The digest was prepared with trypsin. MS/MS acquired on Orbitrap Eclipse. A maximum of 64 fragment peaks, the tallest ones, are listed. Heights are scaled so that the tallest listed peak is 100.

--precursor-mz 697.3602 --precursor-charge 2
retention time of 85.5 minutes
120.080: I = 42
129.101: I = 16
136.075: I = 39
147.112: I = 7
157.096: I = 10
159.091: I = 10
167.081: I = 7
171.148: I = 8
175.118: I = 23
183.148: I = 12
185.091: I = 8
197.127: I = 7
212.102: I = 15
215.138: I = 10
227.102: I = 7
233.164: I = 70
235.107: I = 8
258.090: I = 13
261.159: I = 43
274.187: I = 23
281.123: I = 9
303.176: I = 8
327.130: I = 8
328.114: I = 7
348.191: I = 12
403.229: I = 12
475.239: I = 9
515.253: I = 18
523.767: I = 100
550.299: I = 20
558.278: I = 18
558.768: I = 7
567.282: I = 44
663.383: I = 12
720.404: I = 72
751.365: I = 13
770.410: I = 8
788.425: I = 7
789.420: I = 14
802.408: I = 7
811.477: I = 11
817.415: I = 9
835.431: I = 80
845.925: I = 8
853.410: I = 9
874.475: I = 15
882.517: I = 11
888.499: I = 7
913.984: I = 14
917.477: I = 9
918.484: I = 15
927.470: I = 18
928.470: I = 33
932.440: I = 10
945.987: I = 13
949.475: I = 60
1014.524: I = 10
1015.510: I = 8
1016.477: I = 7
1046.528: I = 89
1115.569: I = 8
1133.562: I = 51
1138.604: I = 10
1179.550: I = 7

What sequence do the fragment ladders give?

A precursor at m/z 697.3602 with charge 2+ means a neutral mass of 1392.706 Da.

Series: y; read from: C-terminus; start: water plus a proton (19.018):
y1 175.118: +156.100 = R
y2 274.187: +99.069 = V
y3 403.229: +129.042 = E
y4 550.299: +147.070 = F
y5 663.383: +113.084 = L/I
y6 720.404: +57.021 = G
y7 835.431: +115.027 = perhaps D
y8 949.475: +114.044 = N
y9 1046.528: +97.053 = P
y10 1133.562: +87.034 = S
Taking the last y ion from MH+ leaves 260.15 = a gap (could be F + L/I, in either order)

From a start of one proton (1.007), the b ions read from the N-terminal end:
b2 261.159: +260.152 = a gap (could be F + L/I, in either order)
b3 348.191: +87.032 = S

Combined: <gap 260.152>SPN<gap 115.027>GLFEVR. These steps give only the mass of each gap. Each L may be isoleucine.

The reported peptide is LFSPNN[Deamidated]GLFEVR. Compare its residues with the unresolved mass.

260.152 Da is LF, whose residues add up to 260.152.
115.027 Da is N[Deamidated], whose residues add up to 115.027.
Calculated mass 1392.704 Da; observed 1392.706 Da.

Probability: 0.99
Interpreted peaks: 175.118 y1, 274.187 y2, 403.229 y3, 550.299 y4, 663.383 y5, 720.404 y6, 835.431 y7, 949.475 y8, 475.239 y8²⁺, 1046.528 y9, 523.767 y9²⁺, 1133.562 y10, 567.282 y10²⁺, 261.159 b2, 348.191 b3, 817.415 y7-H2O, 932.440 y8-NH3, 515.253 y9-NH3²⁺, 558.278 y10-H2O²⁺, 558.768 y10-NH3²⁺, 233.164 a2, 157.096 SP-CO internal, 167.081 SP-H2O internal, 185.091 SP internal, 212.102 PN internal, 235.107 FS internal, 327.130 PNN[Deamidated] internal, 120.080 imm F